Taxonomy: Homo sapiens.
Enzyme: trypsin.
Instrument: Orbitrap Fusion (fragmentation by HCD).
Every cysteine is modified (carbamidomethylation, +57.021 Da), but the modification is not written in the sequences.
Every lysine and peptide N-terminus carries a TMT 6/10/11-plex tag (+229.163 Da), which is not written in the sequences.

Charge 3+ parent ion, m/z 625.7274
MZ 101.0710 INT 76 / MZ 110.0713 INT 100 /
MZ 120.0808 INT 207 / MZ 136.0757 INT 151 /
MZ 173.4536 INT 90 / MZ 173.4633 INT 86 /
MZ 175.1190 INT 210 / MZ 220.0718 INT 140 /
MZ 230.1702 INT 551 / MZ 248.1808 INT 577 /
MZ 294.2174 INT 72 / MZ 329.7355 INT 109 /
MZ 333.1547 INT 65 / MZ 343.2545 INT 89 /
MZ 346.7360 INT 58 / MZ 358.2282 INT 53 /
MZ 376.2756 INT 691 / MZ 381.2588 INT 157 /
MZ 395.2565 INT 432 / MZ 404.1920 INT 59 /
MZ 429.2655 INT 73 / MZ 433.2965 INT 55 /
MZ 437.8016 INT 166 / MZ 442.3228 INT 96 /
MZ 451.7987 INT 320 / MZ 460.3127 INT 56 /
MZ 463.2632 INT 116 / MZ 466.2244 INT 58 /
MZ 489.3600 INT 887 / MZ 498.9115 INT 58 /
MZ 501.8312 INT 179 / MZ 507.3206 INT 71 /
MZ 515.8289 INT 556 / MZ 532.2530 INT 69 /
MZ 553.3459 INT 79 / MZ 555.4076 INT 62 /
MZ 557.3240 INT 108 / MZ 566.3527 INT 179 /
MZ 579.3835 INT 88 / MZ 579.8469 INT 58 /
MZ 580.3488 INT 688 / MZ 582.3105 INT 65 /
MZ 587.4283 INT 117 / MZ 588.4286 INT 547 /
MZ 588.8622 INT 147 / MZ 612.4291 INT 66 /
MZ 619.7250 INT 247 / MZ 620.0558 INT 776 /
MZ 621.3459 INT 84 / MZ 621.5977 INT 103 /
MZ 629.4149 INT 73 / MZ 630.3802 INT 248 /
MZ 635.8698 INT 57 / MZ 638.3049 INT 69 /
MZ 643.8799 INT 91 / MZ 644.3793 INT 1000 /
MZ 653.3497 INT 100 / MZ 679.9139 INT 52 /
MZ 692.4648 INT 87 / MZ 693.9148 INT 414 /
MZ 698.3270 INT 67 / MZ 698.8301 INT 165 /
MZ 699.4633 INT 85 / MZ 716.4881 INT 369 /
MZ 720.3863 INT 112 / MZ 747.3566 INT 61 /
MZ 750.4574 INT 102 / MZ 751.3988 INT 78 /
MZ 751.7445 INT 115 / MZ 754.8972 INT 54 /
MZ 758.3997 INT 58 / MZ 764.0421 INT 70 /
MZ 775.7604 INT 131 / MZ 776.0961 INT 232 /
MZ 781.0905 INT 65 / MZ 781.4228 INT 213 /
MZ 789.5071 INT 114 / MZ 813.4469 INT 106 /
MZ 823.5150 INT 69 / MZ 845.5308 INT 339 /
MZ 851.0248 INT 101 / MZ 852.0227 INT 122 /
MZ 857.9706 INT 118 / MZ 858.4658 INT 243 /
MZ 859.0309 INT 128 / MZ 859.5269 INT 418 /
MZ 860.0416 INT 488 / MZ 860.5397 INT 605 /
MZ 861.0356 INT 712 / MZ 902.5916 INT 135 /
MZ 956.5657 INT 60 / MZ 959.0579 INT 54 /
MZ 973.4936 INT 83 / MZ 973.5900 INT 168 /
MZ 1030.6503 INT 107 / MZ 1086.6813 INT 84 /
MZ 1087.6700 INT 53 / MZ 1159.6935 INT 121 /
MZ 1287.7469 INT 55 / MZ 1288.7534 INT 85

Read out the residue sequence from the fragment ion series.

Precursor m/z = 625.7274, charge = 3+, neutral mass = 1874.160 Da.

From a start of water plus a proton (19.018), the y ions read from the C-terminal end:
y1 376.2756: +357.2578 = K(+229.16)
y2 489.3600: +113.0844 = L/I
y3 588.4286: +99.0686 = V
y4 716.4881: +128.0595 = Q
y5 845.5308: +129.0427 = E
y6 973.5900: +128.0592 = Q
y7 1086.6813: +113.0913 = L/I
y9 1288.7534: +202.0721 = tentatively A + M, or D + S, order unknown
From: last y ion; to: whole peptide (MH+); difference: 586.41 = K(+229.16) with the terminal +229.16

Reading from the N-terminal end, the b series starts at a proton (1.007):
b1 587.4283: +586.4210 = K(+229.16) with the terminal +229.16
b3 789.5071: +202.0788 = tentatively A + M, or D + S, or T + T, order unknown
b4 902.5916: +113.0845 = L/I
b5 1030.6503: +128.0587 = Q
b6 1159.6935: +129.0432 = E
b7 1287.7469: +128.0534 = Q
Beyond the last b ion, up to the whole peptide (MH+, less water): 569.41 = an unassigned stretch

Combined: K(202.0788 Da)LQEQVLK. These steps give only the mass of each gap. Mass does not tell L from I, so L stands for either.

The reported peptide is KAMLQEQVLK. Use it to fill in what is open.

AM weighs 202.078, for the gap of 202.0788.
Peptide mass: 1874.163 Da (calculated).

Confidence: 99%
Fragment matches:
- 101.0710: Q immonium
- 230.1702: whole tag
- 294.2174: b1²⁺
- 329.7355: b2²⁺
- 376.2756: y1
- 395.2565: b3²⁺
- 451.7987: b4²⁺
- 489.3600: y2
- 507.3206: b5-NH3²⁺
- 515.8289: b5²⁺
- 580.3488: b6²⁺
- 587.4283: b1
- 588.4286: y3
- 619.7250: precursor-H2O³⁺
- 620.0558: precursor-NH3³⁺
- 635.8698: b7-NH3²⁺
- 644.3793: b7²⁺
- 693.9148: b8²⁺
- 699.4633: y4-NH3
- 716.4881: y4
- 750.4574: b9²⁺
- 789.5071: b3
- 845.5308: y5
- 902.5916: b4
- 956.5657: y6-NH3
- 973.5900: y6
- 1030.6503: b5
- 1086.6813: y7
- 1159.6935: b6
- 1287.7469: b7
- 1288.7534: y9